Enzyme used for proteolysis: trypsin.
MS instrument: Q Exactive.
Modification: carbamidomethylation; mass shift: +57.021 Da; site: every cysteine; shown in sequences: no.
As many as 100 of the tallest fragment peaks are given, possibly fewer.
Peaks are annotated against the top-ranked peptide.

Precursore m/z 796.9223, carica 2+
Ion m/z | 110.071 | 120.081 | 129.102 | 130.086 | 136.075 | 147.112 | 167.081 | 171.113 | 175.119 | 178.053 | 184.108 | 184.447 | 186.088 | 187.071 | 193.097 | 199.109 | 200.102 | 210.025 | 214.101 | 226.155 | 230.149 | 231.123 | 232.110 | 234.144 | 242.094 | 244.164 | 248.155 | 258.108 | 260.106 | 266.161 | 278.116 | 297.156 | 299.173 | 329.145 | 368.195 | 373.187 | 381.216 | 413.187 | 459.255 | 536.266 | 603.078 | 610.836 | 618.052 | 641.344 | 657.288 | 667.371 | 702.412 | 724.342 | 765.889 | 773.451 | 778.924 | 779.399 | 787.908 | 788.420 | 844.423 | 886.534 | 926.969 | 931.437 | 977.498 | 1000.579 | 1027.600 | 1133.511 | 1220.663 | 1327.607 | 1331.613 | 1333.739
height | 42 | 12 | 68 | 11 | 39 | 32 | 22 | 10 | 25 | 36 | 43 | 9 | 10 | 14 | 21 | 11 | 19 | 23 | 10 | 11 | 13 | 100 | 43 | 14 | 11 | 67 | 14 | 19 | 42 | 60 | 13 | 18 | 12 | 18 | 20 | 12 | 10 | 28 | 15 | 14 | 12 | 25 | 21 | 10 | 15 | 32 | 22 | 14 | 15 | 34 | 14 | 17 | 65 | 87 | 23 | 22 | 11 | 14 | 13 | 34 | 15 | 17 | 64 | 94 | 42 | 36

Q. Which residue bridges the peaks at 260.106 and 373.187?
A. Gap 113.081: leucine or isoleucine (L/I), residue mass 113.084.

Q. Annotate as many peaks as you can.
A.
y1 +K 147.11
y2 +P 244.16
y6 702.41
y7 +A 773.45
y8 +L 886.53
y9 +N 1000.58
y11 +GY 1220.66
y11²⁺ 610.84
y12 +I 1333.74
y12²⁺ 667.37
b2 +QM 260.11
b3 +I 373.19
y1-H2O 129.10
y1-NH3 130.09
y2-H2O 226.16
b2-H2O 242.09
b4-NH3 413.19
a2 232.11
precursor-NH3²⁺ 788.42
int TKQT 459.26
immonium Y 136.08

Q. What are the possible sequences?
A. QMIGYNLATKQTPK [90%]

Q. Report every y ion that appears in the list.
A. y1, y2, y6, y7, y8, y9, y11 and y12.

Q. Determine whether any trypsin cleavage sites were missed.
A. Yes: after K10 (1 in all).

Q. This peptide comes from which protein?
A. Succinate--CoA ligase [GDP-forming] subunit beta, mitochondrial (SUCLG2, Q96I99, Homo sapiens), residues 119 to 132 (other genes whose proteins hold it: 1).

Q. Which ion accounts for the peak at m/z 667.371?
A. The ion y12²⁺ accounts for m/z 667.371: the last 12 residues (IGYNLATKQTPK), charge 2+.